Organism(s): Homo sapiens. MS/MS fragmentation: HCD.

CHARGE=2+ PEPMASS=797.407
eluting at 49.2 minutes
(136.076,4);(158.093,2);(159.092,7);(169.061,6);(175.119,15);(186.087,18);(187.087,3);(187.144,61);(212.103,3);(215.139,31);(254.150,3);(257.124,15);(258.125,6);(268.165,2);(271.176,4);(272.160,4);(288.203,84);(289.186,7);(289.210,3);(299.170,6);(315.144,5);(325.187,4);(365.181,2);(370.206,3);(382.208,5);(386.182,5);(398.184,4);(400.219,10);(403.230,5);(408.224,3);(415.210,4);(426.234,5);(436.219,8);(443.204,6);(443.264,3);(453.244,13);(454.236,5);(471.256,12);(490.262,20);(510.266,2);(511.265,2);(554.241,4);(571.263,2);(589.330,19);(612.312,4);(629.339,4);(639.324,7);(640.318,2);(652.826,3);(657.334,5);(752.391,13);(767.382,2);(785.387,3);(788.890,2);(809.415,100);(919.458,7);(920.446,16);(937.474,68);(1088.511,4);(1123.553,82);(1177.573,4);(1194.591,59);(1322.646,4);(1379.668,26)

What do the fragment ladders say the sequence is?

The neutral mass calculated from the precursor m/z 797.407 and charge 2+ is 1592.799 Da.

Series: y; read from: C-terminus; start: water plus a proton (19.018):
y1 175.119: +156.101 = R
y2 288.203: +113.084 = L/I
y3 403.230: +115.027 = D
y4 490.262: +87.032 = S
y5 589.330: +99.068 = V
y6 752.391: +163.061 = Y
y7 809.415: +57.024 = G
y8 937.474: +128.059 = Q
y9 1123.553: +186.079 = W
y10 1194.591: +71.038 = A
y11 1322.646: +128.055 = Q
y12 1379.668: +57.022 = G
Beyond the last y ion, up to the whole peptide (MH+): 214.14 = a gap consistent with L/I + T

The b-ion series, read from the N-terminus, with a start of 1.007 (one proton):
b2 215.139: +214.132 = a gap consistent with L/I + T
b3 272.160: +57.021 = G
b4 400.219: +128.059 = Q
b5 471.256: +71.037 = A
b6 657.334: +186.078 = W
b7 785.387: +128.053 = Q

Combined: [214.132]GQAWQGYVSDLR. These steps give only the mass of each gap. L = Leu or Ile.

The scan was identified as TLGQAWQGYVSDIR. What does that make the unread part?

214.132: TL, 214.132 by calculation
Calculated mass 1592.795 Da; observed 1592.799 Da.

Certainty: confident
Fragment matches: 136.076 (imm Y); 158.093 (y1-NH3); 159.092 (imm W); 175.119 (y1); 186.087 (int GQ); 187.144 (a2); 215.139 (b2); 254.150 (b3-H2O); 257.124 (int GQA); 258.125 (int AW); 271.176 (y2-NH3); 272.160 (b3); 288.203 (y2); 299.170 (int LGQ); 315.144 (int WQ); 370.206 (int LGQA); 382.208 (b4-H2O); 386.182 (int QAW); 400.219 (b4); 403.230 (y3); 443.204 (int GQAW); 443.264 (a5); 453.244 (b5-H2O); 471.256 (b5); 490.262 (y4); 589.330 (y5); 629.339 (a6); 639.324 (b6-H2O); 652.826 (y11-H2O²⁺); 657.334 (b6); 752.391 (y6); 767.382 (b7-H2O); 785.387 (b7); 788.890 (prec-NH3²⁺); 809.415 (y7); 919.458 (y8-H2O); 920.446 (y8-NH3); 937.474 (y8); 1123.553 (y9); 1177.573 (y10-NH3); 1194.591 (y10); 1322.646 (y11); 1379.668 (y12)